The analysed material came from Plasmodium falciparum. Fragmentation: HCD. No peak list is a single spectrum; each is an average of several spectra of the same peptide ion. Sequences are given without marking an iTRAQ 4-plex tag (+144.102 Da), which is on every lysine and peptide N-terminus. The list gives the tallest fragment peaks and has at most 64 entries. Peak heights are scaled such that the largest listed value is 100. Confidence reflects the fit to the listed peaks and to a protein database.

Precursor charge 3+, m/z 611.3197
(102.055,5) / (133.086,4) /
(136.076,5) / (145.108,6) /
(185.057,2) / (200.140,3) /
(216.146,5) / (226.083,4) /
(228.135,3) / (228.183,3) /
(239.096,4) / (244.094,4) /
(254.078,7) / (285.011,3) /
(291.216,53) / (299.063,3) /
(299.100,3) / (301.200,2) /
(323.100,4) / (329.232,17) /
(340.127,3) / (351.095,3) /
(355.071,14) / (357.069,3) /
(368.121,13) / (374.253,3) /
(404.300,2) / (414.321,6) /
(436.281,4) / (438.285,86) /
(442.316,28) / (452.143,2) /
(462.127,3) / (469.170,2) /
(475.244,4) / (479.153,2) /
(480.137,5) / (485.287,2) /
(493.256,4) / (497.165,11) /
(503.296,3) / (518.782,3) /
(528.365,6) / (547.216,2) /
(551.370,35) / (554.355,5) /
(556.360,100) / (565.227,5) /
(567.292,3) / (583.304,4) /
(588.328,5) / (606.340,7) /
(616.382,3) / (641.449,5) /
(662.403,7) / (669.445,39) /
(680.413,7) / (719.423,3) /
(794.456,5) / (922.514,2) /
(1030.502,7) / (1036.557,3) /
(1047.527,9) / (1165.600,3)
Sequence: ALLNISS(ph)DNELFK
Assignment confidence: more likely than not, 65%
Runners-up: ALLNIS(ph)SDNELFK (less likely, 30%)
The fragments leave the site open.
Fragment ions (best match):
(102.055,5) [imm E] / (133.086,4) [unknown] /
(136.076,5) [unknown] / (145.108,6) [tag ion] /
(185.057,2) [unknown] / (200.140,3) [internal LN-CO] /
(216.146,5) [b1] / (226.083,4) [internal NE-H2O] /
(228.135,3) [internal LN] / (228.183,3) [unknown] /
(239.096,4) [unknown] / (244.094,4) [internal NE] /
(254.078,7) [unknown] / (285.011,3) [unknown] /
(291.216,53) [y1] / (299.063,3) [unknown] /
(299.100,3) [unknown] / (301.200,2) [unknown] /
(323.100,4) [unknown] / (329.232,17) [b2] /
(340.127,3) [unknown] / (351.095,3) [unknown] /
(355.071,14) [unknown] / (357.069,3) [unknown] /
(368.121,13) [internal ISS(ph)] / (374.253,3) [unknown] /
(404.300,2) [unknown] / (414.321,6) [a3] /
(436.281,4) [unknown] / (438.285,86) [y2] /
(442.316,28) [b3] / (452.143,2) [unknown] /
(462.127,3) [unknown] / (469.170,2) [unknown] /
(475.244,4) [unknown] / (479.153,2) [unknown] /
(480.137,5) [unknown] / (485.287,2) [unknown] /
(493.256,4) [unknown] / (497.165,11) [unknown] /
(503.296,3) [unknown] / (518.782,3) [unknown] /
(528.365,6) [a4] / (547.216,2) [unknown] /
(551.370,35) [y3] / (554.355,5) [unknown] /
(556.360,100) [b4] / (565.227,5) [unknown] /
(567.292,3) [unknown] / (583.304,4) [unknown] /
(588.328,5) [unknown] / (606.340,7) [unknown] /
(616.382,3) [unknown] / (641.449,5) [a5] /
(662.403,7) [y4-H2O] / (669.445,39) [b5] /
(680.413,7) [y4] / (719.423,3) [unknown] /
(794.456,5) [y5] / (922.514,2) [unknown] /
(1030.502,7) [unknown] / (1036.557,3) [unknown] /
(1047.527,9) [unknown] / (1165.600,3) [unknown]